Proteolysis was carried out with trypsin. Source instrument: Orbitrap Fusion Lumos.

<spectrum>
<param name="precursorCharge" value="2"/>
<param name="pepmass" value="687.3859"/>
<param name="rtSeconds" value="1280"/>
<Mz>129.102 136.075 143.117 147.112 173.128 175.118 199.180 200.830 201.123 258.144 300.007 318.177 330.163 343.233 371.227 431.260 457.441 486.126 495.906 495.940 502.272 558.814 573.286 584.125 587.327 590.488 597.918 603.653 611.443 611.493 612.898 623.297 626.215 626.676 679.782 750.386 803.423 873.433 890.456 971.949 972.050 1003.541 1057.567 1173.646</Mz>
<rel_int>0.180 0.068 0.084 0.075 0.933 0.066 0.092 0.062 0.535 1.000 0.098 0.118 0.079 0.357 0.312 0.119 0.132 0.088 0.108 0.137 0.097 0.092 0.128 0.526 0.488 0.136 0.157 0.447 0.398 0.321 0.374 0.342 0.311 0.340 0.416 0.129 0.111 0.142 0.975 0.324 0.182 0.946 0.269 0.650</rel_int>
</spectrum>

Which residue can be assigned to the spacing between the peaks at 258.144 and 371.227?
Observed 113.083, residue mass 113.084, matched to leucine or isoleucine (L/I).

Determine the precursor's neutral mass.
The expression (m/z − 1.00728) × 2 evaluates to 1372.757 Da.

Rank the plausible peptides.
TVGLISEDKINGK
Probability correct: 99%
Next best: none

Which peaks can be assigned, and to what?
258.14 is b3, 890.46 is y8, 1003.54 is y9, 173.13 is a2, 1173.65 is y11, 201.12 is b2, 587.33 is y11++, 343.23 is a4, 371.23 is b4, 129.10 is y1-H2O, 873.43 is y8-NH3, 431.26 is y4, 318.18 is y3, 803.42 is y7, 502.27 is y9++, 558.81 is y10++, 330.16 is internal ISE, 147.11 is y1

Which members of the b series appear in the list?
b2, b3 and b4.

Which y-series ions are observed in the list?
y1, y3, y4, y7, y8, y9, y10 and y11.

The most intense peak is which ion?
m/z 258.144 is labelled b3, which refers to the first 3 residues (TVG), charge 1+.

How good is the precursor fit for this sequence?
That is an error of +0.8 ppm, since the calculated m/z is 687.3854.